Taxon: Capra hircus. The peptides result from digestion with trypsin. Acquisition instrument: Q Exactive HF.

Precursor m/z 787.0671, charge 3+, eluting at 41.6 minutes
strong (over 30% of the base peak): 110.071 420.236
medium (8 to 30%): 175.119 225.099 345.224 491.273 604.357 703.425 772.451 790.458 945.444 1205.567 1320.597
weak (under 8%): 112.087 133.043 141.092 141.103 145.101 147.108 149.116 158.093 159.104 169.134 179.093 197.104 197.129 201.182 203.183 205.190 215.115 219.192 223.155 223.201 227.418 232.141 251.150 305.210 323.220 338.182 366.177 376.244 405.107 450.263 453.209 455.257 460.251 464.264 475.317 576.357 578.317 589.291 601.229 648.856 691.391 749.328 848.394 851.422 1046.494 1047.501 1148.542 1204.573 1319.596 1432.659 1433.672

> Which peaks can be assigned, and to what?
- y1 +R, 175.119
- y2 +G, 232.141
- y3 +I, 345.224
- y4 +D, 460.251
- y5 +E, 589.291
- y6 +C(+57.02), 749.328
- y7 +V, 848.394
- y8 +P, 945.444
- y9 +T, 1046.494
- y11 +GT, 1204.573
- y12 +D, 1319.596
- y13 +L, 1432.659
- b1 +(+304.21)-N(+0.98), 420.236
- b2 +A, 491.273
- b3 +L, 604.357
- b4 +V, 703.425
- b5 +S, 790.458
- b6^2+ +H, 464.264
- b8^2+ +LD, 578.317
- y1-NH3, 158.093
- y2-NH3, 215.115
- b5-H2O, 772.451
- b6-H2O^2+, 455.257
- a3, 576.357
- PV-CO internal, 169.134
- SH-CO internal, 197.104
- PV internal, 197.129
- HL-CO internal, 223.155
- SH internal, 225.099
- HL internal, 251.150
- SHL internal, 338.182
- HLD internal, 366.177
- C(+57.02)ED internal, 405.107
- SHLD internal, 453.209
- PVC(+57.02)ED internal, 601.229
- H immonium, 110.071
- R-NH3 immonium, 112.087
- C(cam) immonium, 133.043
- intact tag, 305.210
- y13 13C, 1433.672

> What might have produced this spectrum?
- (+304.21)-N(+0.98)ALVSHLDGTTPVC(+57.02)EDIGR 99%

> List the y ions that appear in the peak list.
y1, y2, y3, y4, y5, y6, y7, y8, y9, y11, y12 and y13.

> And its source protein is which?
Cytochrome b-c1 complex subunit 1, mitochondrial (LOC102188264, A0A8C2S1J5), residues 397 to 415; it is shared, with other genes numbering 1.

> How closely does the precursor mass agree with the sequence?
Calc. m/z 787.0670, error +0.1 ppm.

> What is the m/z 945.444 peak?
The ion at m/z 945.444 is y8, corresponding to the last 8 residues (PVCEDIGR), charge 1+.